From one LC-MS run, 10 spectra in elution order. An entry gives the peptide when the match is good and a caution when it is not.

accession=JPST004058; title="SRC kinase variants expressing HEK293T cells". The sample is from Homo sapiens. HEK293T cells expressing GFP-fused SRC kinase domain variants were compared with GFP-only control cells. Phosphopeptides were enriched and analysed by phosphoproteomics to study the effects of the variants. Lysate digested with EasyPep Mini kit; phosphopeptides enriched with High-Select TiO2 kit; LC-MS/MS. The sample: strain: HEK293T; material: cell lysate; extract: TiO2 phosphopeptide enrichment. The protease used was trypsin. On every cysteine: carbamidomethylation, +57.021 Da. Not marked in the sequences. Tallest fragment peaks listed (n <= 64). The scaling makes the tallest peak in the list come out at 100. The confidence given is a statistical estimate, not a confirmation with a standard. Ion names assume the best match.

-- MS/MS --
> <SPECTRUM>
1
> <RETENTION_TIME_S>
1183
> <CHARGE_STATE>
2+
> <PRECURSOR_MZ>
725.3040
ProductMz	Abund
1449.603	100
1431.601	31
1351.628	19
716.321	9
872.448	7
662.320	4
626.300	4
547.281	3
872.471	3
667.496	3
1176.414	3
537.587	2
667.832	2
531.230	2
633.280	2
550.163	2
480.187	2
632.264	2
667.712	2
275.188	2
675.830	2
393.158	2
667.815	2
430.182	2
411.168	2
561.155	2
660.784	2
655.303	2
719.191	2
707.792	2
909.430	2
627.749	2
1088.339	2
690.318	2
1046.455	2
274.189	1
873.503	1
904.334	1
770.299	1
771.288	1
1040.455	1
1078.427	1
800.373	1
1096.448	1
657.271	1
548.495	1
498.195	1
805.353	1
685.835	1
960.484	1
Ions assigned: y2 at 274.189, y5 at 547.281, y6 at 662.320, y8 at 872.448, y11++ at 632.264, y12++ at 660.784, b4 at 411.168, b11 at 1176.414, b4-H2O at 393.158, b5-H3PO4 at 480.187, b7-H3PO4 at 690.318, b7-H2O at 770.299, b8-H3PO4 at 805.353, b11-H3PO4 at 1078.427, prec at 1449.603
Proposed peptide: EGSHS(+79.97)PLDSADVR
Confidence: 90%
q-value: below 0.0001
Organism: Homo sapiens

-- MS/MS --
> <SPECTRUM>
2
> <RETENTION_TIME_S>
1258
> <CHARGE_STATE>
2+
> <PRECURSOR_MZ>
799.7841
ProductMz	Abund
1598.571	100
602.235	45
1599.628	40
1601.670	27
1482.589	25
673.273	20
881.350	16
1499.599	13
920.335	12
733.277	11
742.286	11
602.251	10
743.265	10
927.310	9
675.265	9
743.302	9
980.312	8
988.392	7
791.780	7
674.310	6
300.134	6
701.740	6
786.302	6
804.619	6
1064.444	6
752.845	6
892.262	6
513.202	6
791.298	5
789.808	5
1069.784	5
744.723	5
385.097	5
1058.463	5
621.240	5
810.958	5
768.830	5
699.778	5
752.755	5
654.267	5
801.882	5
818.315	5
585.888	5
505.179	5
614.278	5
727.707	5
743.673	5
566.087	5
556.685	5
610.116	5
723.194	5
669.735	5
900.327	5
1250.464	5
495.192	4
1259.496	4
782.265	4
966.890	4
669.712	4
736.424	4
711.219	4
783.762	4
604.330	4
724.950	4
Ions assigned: y3 at 505.179, y4 at 602.235, y5 at 673.273, y7 at 988.392, b3 at 300.134, y11-H2O++ at 669.735, b6-H3PO4 at 513.202, b9-NH3 at 980.312, prec at 1598.571
Proposed peptide: NQGGSS(+79.97)WEAPY(+79.97)SR
Confidence: 50%
Also possible: NQGGS(+79.97)SWEAPY(+79.97)SR [35%]; none of these [15%]
Organism: Homo sapiens

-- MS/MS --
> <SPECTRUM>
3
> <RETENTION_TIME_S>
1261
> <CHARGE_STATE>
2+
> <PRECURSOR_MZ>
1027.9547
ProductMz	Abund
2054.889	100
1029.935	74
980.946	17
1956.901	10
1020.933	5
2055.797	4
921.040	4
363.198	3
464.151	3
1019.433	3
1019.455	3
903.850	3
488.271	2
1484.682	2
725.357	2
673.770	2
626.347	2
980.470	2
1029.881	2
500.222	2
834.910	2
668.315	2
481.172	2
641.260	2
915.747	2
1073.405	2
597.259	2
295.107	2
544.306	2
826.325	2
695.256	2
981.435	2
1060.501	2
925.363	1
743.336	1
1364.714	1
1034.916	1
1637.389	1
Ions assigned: y3 at 363.198, b9 at 980.470, y14-H3PO4 at 1484.682, prec-NH3++ at 1019.433, prec at 2054.889
Proposed peptide: IACKSPPPESMDT(+79.97)PTSTR
Confidence: 20%
Also possible: IACKSPPPESMDTPT(+79.97)STR [15%]; IACKSPPPES(+79.97)MDTPTSTR [10%]; IACKSPPPESMDTPTS(+79.97)TR [5%]; none of these [50%]

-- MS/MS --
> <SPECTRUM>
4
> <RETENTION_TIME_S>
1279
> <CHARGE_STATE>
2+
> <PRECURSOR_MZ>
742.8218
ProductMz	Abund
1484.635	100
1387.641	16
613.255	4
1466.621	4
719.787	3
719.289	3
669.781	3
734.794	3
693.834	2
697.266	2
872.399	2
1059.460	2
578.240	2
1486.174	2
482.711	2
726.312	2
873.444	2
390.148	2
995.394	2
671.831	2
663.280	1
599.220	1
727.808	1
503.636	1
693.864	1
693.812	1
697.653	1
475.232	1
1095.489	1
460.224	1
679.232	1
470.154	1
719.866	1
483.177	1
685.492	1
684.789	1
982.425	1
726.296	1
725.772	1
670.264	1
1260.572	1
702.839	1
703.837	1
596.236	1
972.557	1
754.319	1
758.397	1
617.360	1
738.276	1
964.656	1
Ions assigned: y2 at 390.148, y7 at 872.399, b4 at 613.255, b8 at 982.425, b9 at 1095.489, b10++ at 669.781, b4-NH3 at 596.236, b8-H2O++ at 482.711, prec-H3PO4++ at 693.834
Proposed peptide: RY(+79.97)NVPNSAIY(+79.97)K
Confidence: 90%
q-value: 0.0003
Organism: Homo sapiens

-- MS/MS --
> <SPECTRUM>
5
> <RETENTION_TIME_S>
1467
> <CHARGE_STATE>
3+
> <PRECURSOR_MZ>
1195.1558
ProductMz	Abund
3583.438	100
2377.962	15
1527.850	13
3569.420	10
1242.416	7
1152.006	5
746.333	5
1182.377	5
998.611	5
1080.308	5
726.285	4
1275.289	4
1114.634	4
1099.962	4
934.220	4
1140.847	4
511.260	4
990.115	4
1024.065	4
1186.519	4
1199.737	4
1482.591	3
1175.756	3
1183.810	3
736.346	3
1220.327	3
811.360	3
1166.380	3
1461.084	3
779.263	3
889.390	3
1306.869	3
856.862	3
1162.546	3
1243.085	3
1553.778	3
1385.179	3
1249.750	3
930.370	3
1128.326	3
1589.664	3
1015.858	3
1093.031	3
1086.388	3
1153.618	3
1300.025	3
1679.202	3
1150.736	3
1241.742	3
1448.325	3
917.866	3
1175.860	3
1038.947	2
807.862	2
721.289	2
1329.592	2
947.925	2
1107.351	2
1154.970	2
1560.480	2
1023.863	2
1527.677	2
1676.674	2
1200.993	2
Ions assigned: y8 at 811.360, y15 at 1527.677, y16++ at 807.862, y17++ at 889.390, y20++ at 1038.947, y25++ at 1300.025, y30++ at 1589.664, y33-H3PO4++ at 1679.202, prec at 3583.438
Proposed peptide: QGGYSQSNYNS(+79.97)PGSGQNYSGPPSSYQSSQGGYGR
Confidence: 45%
Also possible: none of these [55%]

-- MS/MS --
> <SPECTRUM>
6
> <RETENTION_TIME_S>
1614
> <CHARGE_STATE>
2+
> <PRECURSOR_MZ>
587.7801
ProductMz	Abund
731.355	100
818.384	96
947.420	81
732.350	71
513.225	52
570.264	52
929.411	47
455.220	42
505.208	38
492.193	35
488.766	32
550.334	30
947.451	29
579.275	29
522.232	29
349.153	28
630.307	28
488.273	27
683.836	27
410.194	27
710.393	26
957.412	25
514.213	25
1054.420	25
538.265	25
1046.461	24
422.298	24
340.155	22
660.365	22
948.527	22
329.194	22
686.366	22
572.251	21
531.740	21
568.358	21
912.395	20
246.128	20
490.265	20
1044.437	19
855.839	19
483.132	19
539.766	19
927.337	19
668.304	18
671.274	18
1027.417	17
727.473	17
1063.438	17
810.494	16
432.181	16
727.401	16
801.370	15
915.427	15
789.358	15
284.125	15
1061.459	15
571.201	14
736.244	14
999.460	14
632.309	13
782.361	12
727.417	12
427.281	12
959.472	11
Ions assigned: y4 at 630.307, y5 at 731.355, y6 at 818.384, y7 at 947.420, y8 at 1061.459, y7-H2O at 929.411, y8-NH3 at 1044.437, y8-H2O++ at 522.232, b3-NH3 at 340.155, prec-NH3++ at 579.275
Proposed peptide: LNESTY(+79.97)VLR
Confidence: 98%
Organism: Homo sapiens

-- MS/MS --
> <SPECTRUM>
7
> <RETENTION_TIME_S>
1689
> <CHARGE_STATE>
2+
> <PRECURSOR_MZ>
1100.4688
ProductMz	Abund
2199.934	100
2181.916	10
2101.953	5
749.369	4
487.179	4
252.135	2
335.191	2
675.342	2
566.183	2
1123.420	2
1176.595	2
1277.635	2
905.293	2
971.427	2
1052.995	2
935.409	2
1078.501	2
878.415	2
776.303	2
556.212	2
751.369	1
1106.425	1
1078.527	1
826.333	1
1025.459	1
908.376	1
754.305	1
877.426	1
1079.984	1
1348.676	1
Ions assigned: y3 at 335.191, y7 at 749.369, y8 at 877.426, y11 at 1176.595, y12 at 1277.635, y13 at 1348.676, b4 at 487.179, b10 at 1123.420, b7-H3PO4 at 754.305, b8-H2O at 905.293, b10-H3PO4 at 1025.459, b10-NH3 at 1106.425, prec at 2199.934
Proposed peptide: NNEES(+79.97)PTATVAEQGEDITSK
Confidence: 85%
Also possible: NNEESPT(+79.97)ATVAEQGEDITSK [5%]
Organism: Homo sapiens

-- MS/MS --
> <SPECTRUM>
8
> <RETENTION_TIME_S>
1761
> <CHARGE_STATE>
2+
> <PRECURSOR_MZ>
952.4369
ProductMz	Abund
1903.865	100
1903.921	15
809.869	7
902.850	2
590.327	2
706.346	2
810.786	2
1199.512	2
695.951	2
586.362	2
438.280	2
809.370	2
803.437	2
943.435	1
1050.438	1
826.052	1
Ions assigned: y5 at 590.327, y13++ at 809.370, b10 at 1199.512, prec-H2O++ at 943.435, prec at 1903.865
Proposed peptide: TGQPMINLY(+79.97)TDRETGK
Confidence: 45%
Also possible: TGQPMINLYT(+79.97)DRETGK [15%]; none of these [40%]

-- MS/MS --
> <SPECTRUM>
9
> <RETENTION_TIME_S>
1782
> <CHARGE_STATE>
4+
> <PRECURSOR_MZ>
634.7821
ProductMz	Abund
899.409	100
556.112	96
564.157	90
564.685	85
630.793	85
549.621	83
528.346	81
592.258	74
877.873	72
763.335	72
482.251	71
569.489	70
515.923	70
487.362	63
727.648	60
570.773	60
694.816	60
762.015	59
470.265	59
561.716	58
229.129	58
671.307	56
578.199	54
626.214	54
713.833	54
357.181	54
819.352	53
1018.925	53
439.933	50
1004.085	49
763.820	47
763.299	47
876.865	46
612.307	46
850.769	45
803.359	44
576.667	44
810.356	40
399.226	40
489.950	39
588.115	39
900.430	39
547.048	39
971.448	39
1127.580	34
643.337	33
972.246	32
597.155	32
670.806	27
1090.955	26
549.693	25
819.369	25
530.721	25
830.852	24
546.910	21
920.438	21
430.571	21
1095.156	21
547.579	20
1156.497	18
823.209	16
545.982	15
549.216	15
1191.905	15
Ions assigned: y14++ at 819.352, y15++ at 876.865, b4 at 357.181, b10 at 899.409
Proposed peptide: GPTTGEGALDLSDVHS(+79.97)PPKS(+79.97)PEGK
Confidence: 45%
Also possible: GPTTGEGALDLS(+79.97)DVHS(+79.97)PPKSPEGK [10%]; GPTTGEGALDLS(+79.97)DVHSPPKS(+79.97)PEGK [5%]; none of these [40%]

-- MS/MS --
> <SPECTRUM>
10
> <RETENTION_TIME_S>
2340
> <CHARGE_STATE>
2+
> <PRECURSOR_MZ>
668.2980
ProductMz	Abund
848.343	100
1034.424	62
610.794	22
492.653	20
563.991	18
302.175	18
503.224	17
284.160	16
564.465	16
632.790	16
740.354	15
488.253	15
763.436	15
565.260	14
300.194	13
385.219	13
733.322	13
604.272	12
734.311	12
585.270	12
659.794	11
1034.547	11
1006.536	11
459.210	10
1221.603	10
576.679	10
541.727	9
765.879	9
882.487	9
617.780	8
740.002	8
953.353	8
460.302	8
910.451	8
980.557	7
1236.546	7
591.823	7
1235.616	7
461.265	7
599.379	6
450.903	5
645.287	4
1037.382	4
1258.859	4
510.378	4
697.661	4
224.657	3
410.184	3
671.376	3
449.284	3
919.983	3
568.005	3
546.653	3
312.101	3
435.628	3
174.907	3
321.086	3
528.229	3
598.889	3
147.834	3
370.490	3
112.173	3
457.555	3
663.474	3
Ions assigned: y3 at 503.224, y4 at 604.272, y5 at 733.322, y6 at 848.343, y7 at 1034.424, y9++ at 617.780, b3 at 302.175, b4 at 488.253, y8-H2O++ at 565.260, b3-H2O at 284.160, b5-H2O at 585.270, prec-NH3++ at 659.794, internal-DETL at 459.210
Proposed peptide: TSIWDETLY(+79.97)K
Confidence: 99%
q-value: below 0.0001